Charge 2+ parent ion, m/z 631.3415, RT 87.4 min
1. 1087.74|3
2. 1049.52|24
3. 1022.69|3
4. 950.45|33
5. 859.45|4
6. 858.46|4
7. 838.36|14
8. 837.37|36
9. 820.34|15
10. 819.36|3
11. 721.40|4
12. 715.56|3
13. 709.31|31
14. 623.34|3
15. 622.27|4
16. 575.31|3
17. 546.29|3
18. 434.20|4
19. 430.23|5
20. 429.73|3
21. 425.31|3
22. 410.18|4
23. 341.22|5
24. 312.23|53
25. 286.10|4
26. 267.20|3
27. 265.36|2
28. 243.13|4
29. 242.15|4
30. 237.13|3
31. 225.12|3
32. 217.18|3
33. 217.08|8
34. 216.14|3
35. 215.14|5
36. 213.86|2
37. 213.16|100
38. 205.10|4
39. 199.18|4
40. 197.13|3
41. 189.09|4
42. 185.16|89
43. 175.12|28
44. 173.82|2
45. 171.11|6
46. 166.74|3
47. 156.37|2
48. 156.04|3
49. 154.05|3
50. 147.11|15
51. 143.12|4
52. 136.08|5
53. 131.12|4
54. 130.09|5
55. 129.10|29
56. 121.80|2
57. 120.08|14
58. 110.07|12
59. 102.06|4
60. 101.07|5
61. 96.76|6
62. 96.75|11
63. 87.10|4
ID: VIVIQSTSSGDR
Match confidence: 0.99
Calculated mass: 1260.6674 Da
Matched intensity: 65%
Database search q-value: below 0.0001
From protein: Glucosylceramidase (TRIADDRAFT_22822, B3RRR4)
Position in protein: 57-68
Neutral mass: 1260.668 Da
Peaks accounted for:
213.16 b(2)
185.16 a(2)
312.23 b(3)
837.37 y(8)
950.45 y(9)
709.31 y(7)
175.12 y(1)
1049.52 y(10)
820.34 y(8)-17
341.22 int. VIQ
430.23 int. IQST
101.07 imm. Q
242.15 int. IQ
189.09 int. ST
410.18 y(8)-18(2+)
622.27 y(6)
434.20 y(4)
819.36 y(8)-18
425.31 b(4)

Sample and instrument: Origin (species): Trichoplax sp. H2. Conditions of this sample: material: whole animals. Enzyme: trypsin. Acquisition: HCD on Q Exactive.